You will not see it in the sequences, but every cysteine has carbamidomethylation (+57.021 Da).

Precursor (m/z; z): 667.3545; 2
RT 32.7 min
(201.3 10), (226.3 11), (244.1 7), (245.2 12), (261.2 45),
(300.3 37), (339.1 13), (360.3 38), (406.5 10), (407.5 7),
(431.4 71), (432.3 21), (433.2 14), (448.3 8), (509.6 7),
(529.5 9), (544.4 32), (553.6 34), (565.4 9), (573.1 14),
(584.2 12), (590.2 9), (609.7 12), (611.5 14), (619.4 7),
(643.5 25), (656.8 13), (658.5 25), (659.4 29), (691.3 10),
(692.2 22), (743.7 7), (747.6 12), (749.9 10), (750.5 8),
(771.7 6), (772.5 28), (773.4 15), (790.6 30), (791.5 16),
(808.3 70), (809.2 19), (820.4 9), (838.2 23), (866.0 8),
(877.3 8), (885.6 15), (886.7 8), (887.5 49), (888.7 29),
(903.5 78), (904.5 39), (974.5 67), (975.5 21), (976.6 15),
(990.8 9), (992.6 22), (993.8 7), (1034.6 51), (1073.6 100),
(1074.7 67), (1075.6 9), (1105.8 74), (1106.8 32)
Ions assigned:
* 261.2 = y2 +NK
* 360.3 = y3 +V
* 431.4 = y4 +A
* 544.4 = y5 +L
* 643.5 = y6 +V
* 772.5 = y7 +E
* 887.5 = y8 +D
* 1034.6 = y9 +F
* 1105.8 = y10 +A
* 553.6 = y10^2+
* 300.3 = b3 +DIA
* 691.3 = b6 +FDE
* 790.6 = b7 +V
* 903.5 = b8 +L
* 974.5 = b9 +A
* 1073.6 = b10 +V
* 244.1 = y2-NH3
* 885.6 = b8-H2O
* 201.3 = a2
* 658.5 = parent-H2O^2+
* 432.3 = y4 iso1
* 773.4 = y7 iso1
* 791.5 = b7 iso1
* 886.7 = b8-H2O iso1
* 888.7 = y8 iso1
* 904.5 = b8 iso1
* 975.5 = b9 iso1
* 1074.7 = b10 iso1
* 1106.8 = y10 iso1
Shortlist: {"DIAFDEVLAVNK": "very strong"}
Modified residues: none
Elemental formula: C60H96N14O20
Monoisotopic mass: 1332.6925 Da
Explained intensity: 69%
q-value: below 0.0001
Taxon: Eubacterium limosum
Stretches of unproven order: D1-I2, N11-K12

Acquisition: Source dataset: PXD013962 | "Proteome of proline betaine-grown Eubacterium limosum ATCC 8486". Material from Eubacterium limosum was analysed. Sample details: strain: ATCC 8486; material: cells; medium: defined medium with 50 mM proline betaine; treatment: growth substrate proline betaine. The proteins underwent trypsin digestion. Instrument of acquisition: Orbitrap Fusion. Fragments were measured at unit resolution, so match them within 0.5 m/z.